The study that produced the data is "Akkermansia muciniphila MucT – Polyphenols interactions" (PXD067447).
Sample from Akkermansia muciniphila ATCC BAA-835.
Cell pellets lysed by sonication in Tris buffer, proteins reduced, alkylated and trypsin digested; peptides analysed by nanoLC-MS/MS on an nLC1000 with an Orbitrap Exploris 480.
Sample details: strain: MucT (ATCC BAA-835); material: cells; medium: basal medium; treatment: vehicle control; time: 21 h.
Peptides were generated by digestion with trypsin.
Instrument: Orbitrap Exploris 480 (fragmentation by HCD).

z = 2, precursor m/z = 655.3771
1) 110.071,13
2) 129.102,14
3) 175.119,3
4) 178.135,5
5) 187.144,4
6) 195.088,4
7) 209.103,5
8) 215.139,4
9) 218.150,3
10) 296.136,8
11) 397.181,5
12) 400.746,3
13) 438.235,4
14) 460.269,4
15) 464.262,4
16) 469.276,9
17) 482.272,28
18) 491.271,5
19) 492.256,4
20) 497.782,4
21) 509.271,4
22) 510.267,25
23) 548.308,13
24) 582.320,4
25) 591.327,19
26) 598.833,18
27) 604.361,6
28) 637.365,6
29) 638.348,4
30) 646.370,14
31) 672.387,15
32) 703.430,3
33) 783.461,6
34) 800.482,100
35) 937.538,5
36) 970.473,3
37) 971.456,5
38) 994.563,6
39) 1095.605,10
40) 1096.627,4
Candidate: ITTGHPVLMGRK (prob. 99%)
Mods: none; Elemental formula: C57H100N18O15S; Monoisotopic mass: 1308.7336 Da; Bond coverage: 9 of 11; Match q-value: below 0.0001; Taxon: Akkermansia muciniphila; Neutral mass: 1308.740 Da; Residues whose order the peaks leave open: M9-R11
Assigned peaks:
mz,ion
491.271,y4
604.361,y5 +L
703.430,y6 +V
800.482,y7 +P
400.746,y7^2
937.538,y8 +H
469.276,y8^2
994.563,y9 +G
497.782,y9^2
1095.605,y10 +T
548.308,y10^2
598.833,y11^2 +T
215.139,b2 +IT
510.267,b5 +TGH
582.320,b11^2
129.102,y1-H2O
783.461,y7-NH3
492.256,b5-H2O
187.144,a2
482.272,a5
646.370,prec-H2O^2
195.088,internal-GH
296.136,internal-TGH
397.181,internal-TTGH
110.071,imm(H)